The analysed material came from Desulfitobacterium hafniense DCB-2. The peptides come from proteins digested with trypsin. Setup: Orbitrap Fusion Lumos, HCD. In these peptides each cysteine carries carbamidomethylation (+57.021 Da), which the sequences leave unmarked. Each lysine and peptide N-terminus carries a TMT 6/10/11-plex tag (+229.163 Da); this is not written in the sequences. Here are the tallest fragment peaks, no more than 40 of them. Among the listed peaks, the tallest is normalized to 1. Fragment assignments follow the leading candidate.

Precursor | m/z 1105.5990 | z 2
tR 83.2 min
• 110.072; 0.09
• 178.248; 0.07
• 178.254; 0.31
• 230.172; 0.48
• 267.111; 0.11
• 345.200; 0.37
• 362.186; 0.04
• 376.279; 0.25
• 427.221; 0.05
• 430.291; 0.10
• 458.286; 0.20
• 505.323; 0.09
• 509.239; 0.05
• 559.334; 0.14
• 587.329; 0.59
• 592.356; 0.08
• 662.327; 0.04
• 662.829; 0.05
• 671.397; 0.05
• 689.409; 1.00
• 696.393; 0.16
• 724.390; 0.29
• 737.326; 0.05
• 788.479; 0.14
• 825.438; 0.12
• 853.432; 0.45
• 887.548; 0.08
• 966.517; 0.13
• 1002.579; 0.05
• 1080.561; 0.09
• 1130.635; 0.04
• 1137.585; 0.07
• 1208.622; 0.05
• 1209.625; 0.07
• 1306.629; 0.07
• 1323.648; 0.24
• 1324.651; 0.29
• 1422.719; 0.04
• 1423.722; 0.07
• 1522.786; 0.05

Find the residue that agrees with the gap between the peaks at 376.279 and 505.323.
The match is glutamate (E): gap 129.044, residue mass 129.043.

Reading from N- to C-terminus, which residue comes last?
Lysine, i.e. K.

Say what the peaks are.
y1 at 376.279, y2 at 505.323, y3 at 592.356, y4 at 689.409, y5 at 788.479, y6 at 887.548, y7 at 1002.579, y9 at 1130.635, b1 at 345.200, b2 at 458.286, b3 at 587.329, b4 at 724.390, b5 at 853.432, b6 at 966.517, b7 at 1080.561, b8 at 1137.585, b9 at 1208.622, b10 at 1323.648, b10++ at 662.327, b11 at 1422.719, y4-H2O at 671.397, b10-NH3 at 1306.629, a2 at 430.291, a3 at 559.334, a4 at 696.393, a5 at 825.438, int(EH) at 267.111, int(LEHE) at 509.239, immonium H at 110.072, tag ion at 230.172, b10++ 13C at 662.829, b9 13C at 1209.625, b10 13C at 1324.651, b11 13C at 1423.722

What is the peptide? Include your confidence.
1. DLEHELNGADVVPSEK, 99%

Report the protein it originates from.
GreA/GreB family elongation factor (Dhaf_4883, B8G0E1), residues 36 to 51.

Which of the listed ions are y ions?
y1, y2, y3, y4, y5, y6, y7 and y9.

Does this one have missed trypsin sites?
No, none.